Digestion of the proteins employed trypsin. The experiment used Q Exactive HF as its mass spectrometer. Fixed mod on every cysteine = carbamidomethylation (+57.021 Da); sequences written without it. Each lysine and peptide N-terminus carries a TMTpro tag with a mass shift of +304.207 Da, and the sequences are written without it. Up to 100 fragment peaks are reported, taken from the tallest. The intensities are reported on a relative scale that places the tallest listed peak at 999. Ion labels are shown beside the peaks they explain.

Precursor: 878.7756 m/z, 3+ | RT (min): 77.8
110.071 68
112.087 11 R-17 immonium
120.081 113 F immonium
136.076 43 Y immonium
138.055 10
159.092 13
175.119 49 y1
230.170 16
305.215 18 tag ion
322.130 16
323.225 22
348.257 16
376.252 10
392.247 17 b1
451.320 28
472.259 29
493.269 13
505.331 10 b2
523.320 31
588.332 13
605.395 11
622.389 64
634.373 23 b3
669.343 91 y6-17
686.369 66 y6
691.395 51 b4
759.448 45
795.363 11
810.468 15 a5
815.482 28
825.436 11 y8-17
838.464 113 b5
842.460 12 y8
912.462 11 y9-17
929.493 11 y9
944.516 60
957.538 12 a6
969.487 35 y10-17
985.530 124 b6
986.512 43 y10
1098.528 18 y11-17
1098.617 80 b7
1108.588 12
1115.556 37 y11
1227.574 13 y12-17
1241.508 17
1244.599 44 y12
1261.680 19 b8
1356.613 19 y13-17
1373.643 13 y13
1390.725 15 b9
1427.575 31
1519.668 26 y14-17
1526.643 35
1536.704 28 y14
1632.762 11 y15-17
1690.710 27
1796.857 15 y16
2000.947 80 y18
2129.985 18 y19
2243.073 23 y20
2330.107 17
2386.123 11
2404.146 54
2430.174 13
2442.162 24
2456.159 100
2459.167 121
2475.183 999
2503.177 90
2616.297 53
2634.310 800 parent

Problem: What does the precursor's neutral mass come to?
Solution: Evaluating 3 × (m/z − 1.00728) gives 2633.305 Da.

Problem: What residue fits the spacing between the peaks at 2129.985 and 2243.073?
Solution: Measured gap 113.088 versus residue mass 113.084: a match to leucine or isoleucine (L/I).

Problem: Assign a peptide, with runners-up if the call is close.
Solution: SLEGFFIYEEEGSGVPGSNRR, 0.99

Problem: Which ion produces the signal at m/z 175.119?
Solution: What appears at m/z 175.119 is y1, namely the last residue (R), charge 1+.

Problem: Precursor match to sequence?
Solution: The calculated m/z equals 878.7755; accordingly, the error equals +0.1 ppm.

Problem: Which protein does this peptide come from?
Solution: Raftlin family member 2 (Rftn2, A0ABK0LKZ9), residues 311 to 331.

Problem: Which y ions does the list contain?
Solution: y1, y6, y8, y9, y10, y11, y12, y13, y14, y16, y18, y19 and y20.